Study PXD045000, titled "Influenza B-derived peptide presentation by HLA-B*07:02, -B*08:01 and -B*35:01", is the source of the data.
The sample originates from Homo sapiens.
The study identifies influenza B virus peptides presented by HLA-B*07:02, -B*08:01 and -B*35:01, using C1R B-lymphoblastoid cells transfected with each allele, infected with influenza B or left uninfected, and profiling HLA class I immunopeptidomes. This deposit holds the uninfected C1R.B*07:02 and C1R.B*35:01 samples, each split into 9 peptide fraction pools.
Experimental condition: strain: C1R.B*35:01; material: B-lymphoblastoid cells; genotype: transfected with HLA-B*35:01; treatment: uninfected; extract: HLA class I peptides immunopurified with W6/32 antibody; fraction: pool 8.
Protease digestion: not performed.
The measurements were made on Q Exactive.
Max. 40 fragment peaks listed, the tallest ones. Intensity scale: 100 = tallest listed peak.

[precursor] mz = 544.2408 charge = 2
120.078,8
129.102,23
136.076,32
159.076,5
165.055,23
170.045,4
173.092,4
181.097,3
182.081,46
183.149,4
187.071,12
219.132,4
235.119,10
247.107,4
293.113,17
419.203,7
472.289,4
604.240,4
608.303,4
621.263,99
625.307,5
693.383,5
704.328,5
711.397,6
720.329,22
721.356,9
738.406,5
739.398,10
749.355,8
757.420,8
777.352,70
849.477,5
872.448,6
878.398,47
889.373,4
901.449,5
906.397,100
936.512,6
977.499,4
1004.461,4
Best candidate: RFDSDVGEY
Match probability: 0.99
PTMs: none; Formula: C47H66N12O18; Monoisotopic mass: 1086.4618 Da; Matched intensity: 73%; Cleavages seen: 5 of 8; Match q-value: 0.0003; Precursor neutral mass: 1086.467 Da; Order taken from the database: R1-D3, S4-D5
Explained peaks: 182.081 [y_1]; 419.203 [b_3]; 621.263 [b_5]; 720.329 [b_6]; 777.352 [b_7]; 906.397 [b_8]; 293.113 [y_2-H2O]; 604.240 [b_5-NH3]; 889.373 [b_8-NH3]; 749.355 [a_7]; 878.398 [a_8]; 159.076 [GE-CO internal]; 187.071 [GE internal]; 136.076 [immonium Y]